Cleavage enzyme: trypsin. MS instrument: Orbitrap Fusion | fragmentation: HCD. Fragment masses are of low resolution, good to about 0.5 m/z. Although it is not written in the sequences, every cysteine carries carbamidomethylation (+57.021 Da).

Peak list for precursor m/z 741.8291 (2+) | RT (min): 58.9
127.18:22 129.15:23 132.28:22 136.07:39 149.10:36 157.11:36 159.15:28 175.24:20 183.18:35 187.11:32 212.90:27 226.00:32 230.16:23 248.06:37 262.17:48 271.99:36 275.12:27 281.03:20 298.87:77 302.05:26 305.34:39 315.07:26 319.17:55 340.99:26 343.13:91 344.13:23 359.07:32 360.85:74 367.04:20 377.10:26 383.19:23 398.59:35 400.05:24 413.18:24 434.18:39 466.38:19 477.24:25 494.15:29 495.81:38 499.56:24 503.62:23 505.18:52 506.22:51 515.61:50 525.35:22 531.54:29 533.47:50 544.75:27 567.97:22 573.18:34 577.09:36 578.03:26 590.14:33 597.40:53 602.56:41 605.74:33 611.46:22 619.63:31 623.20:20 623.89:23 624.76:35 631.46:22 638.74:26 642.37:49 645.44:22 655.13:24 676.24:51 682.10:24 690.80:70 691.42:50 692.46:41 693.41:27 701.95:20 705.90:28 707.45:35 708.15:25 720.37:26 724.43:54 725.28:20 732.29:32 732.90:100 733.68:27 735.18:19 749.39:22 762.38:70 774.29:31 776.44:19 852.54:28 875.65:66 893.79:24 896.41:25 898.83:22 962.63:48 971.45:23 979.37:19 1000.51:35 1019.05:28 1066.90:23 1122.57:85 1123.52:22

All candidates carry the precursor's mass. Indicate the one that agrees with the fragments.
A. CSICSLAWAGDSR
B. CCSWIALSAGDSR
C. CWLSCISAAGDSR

Option A, CSICSLAWAGDSR. Tally of matched b and y ions: 12 for A, 7 for B and 7 for C.

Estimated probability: 99%
Ions assigned: 732.90: precursor-H2O^2+ | 343.13: b3-H2O | 1122.57: y10 | 762.38: y7 | 875.65: y8 | 505.18: y5 | 691.42: y6 | 962.63: y9 | 262.17: y2 | 434.18: y4 | 248.06: b2 | 157.11: y1-H2O | 590.14: b5-H2O | 159.15: immonium W | 377.10: y3 | 230.16: b2-H2O | 1123.52: y10 isotope | 175.24: y1